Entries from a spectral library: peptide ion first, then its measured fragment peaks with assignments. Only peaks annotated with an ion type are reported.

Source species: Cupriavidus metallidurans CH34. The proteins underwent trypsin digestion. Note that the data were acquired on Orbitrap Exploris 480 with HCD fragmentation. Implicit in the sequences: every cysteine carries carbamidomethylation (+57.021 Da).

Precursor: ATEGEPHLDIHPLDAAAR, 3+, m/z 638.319
picco 155.082: 9 b2-18
picco 169.061: 4 int EG-18
picco 173.092: 10 b2
picco 175.119: 15 y1
picco 183.149: 9 int PL-28
picco 187.072: 8 int EG
picco 203.103: 4 int TE-28
picco 207.124: 6 int PH-28
picco 211.144: 3 int PL
picco 213.087: 4 int TE-18
picco 223.155: 5 int HL-28
picco 231.095: 4 int TE
picco 235.119: 29 int PH
picco 251.151: 10 int HL
picco 284.124: 6 b3-18
picco 288.118: 4 int TEG
picco 298.103: 6 int EGE-18
picco 316.114: 3 int EGE
picco 326.172: 3 int PLD
picco 357.200: 23 y7^2
picco 366.177: 6 int HLD
picco 388.230: 21 y4
picco 421.179: 3 int GEPH
picco 425.727: 5 y8^2
picco 463.229: 19 int PHLD
picco 479.263: 3 int HLDI
picco 482.277: 4 y9^2
picco 503.257: 18 y5
picco 576.311: 6 int PHLDI
picco 596.330: 6 y11^2
picco 616.338: 13 y6
picco 664.861: 9 y12^2
picco 696.372: 3 y7-17
picco 713.390: 100 y7
picco 806.416: 7 y15^2
picco 850.445: 15 y8
picco 870.932: 4 y16^2
picco 950.424: 9 b9
picco 963.544: 10 y9
picco 1063.518: 5 b10
picco 1078.559: 17 y10
picco 1191.644: 12 y11
Assignment confidence: 0.99

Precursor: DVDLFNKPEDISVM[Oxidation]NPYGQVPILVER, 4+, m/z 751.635
picco 215.102: 16 b2
picco 304.163: 7 y2
picco 324.227: 8 int PIL
picco 330.130: 28 b3
picco 363.729: 7 y6^2
picco 403.232: 7 y3
picco 446.203: 6 int PYGQ
picco 516.311: 18 y4
picco 587.281: 7 b10^2
picco 629.398: 6 y5
picco 687.338: 12 b12^2
picco 726.451: 100 y6
picco 825.517: 15 y7
picco 1010.609: 22 y9
picco 1270.715: 10 y11
picco 1286.619: 7 b11
Assignment confidence: 0.99